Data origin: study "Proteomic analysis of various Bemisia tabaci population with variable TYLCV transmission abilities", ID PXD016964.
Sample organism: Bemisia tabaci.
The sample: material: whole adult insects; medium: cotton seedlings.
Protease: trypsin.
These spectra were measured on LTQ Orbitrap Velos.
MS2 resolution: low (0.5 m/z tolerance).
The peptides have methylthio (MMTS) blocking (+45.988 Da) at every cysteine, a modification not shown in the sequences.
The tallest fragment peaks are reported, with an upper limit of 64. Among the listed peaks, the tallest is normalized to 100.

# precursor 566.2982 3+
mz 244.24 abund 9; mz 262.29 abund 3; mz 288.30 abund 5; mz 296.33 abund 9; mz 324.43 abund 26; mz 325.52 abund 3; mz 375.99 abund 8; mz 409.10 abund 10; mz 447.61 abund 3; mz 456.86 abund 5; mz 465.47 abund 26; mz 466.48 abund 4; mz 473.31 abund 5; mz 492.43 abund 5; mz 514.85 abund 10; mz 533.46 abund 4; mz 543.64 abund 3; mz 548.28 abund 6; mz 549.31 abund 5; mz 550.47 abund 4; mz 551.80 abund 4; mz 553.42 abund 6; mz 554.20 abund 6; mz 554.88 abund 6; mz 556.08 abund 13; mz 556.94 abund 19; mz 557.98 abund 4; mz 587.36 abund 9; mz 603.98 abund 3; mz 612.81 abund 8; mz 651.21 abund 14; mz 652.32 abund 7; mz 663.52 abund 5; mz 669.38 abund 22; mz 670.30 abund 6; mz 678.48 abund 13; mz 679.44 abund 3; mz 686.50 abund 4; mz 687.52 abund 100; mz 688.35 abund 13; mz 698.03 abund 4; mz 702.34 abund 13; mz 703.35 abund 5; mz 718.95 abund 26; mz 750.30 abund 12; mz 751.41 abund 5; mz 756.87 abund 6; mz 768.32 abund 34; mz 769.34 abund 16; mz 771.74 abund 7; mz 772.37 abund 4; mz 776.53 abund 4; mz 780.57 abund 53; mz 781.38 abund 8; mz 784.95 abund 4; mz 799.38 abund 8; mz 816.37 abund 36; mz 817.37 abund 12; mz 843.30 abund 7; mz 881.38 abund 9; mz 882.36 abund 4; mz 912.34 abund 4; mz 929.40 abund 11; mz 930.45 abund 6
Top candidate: HWPFTVINDNTKPK
Reliability: 99%
Also possible: -
Monoisotopic mass: 1695.8733 Da
Precursor error: -0.3 ppm
Share of listed intensity explained: 66%
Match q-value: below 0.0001
Protein: Heat shock 70 kDa protein cognate 4 (hsp70, Q45XA6)
Protein positions: 89-102
Measured neutral mass: 1695.873 Da
Interpreted peaks:
mz 244.24 abund 9 y2; mz 262.29 abund 3 unknown; mz 288.30 abund 5 unknown; mz 296.33 abund 9 unknown; mz 324.43 abund 26 unknown; mz 325.52 abund 3 unknown; mz 375.99 abund 8 unknown; mz 409.10 abund 10 y7²⁺; mz 447.61 abund 3 unknown; mz 456.86 abund 5 unknown; mz 465.47 abund 26 y8²⁺; mz 466.48 abund 4 unknown; mz 473.31 abund 5 y4; mz 492.43 abund 5 unknown; mz 514.85 abund 10 y9²⁺; mz 533.46 abund 4 unknown; mz 543.64 abund 3 unknown; mz 548.28 abund 6 unknown; mz 549.31 abund 5 unknown; mz 550.47 abund 4 unknown; mz 551.80 abund 4 unknown; mz 553.42 abund 6 unknown; mz 554.20 abund 6 unknown; mz 554.88 abund 6 unknown; mz 556.08 abund 13 b9²⁺; mz 556.94 abund 19 unknown; mz 557.98 abund 4 unknown; mz 587.36 abund 9 y5; mz 603.98 abund 3 unknown; mz 612.81 abund 8 b10²⁺; mz 651.21 abund 14 b5-H2O; mz 652.32 abund 7 b5-H2O+i; mz 663.52 abund 5 b11²⁺; mz 669.38 abund 22 b5; mz 670.30 abund 6 b5+i; mz 678.48 abund 13 y12-H2O²⁺; mz 679.44 abund 3 unknown; mz 686.50 abund 4 unknown; mz 687.52 abund 100 y12²⁺; mz 688.35 abund 13 unknown; mz 698.03 abund 4 unknown; mz 702.34 abund 13 y6; mz 703.35 abund 5 y6+i; mz 718.95 abund 26 unknown; mz 750.30 abund 12 b6-H2O; mz 751.41 abund 5 b6-H2O+i; mz 756.87 abund 6 unknown; mz 768.32 abund 34 b6; mz 769.34 abund 16 b6+i; mz 771.74 abund 7 unknown; mz 772.37 abund 4 unknown; mz 776.53 abund 4 unknown; mz 780.57 abund 53 y13²⁺; mz 781.38 abund 8 unknown; mz 784.95 abund 4 unknown; mz 799.38 abund 8 unknown; mz 816.37 abund 36 y7; mz 817.37 abund 12 y7+i; mz 843.30 abund 7 unknown; mz 881.38 abund 9 b7; mz 882.36 abund 4 b7+i; mz 912.34 abund 4 unknown; mz 929.40 abund 11 y8; mz 930.45 abund 6 y8+i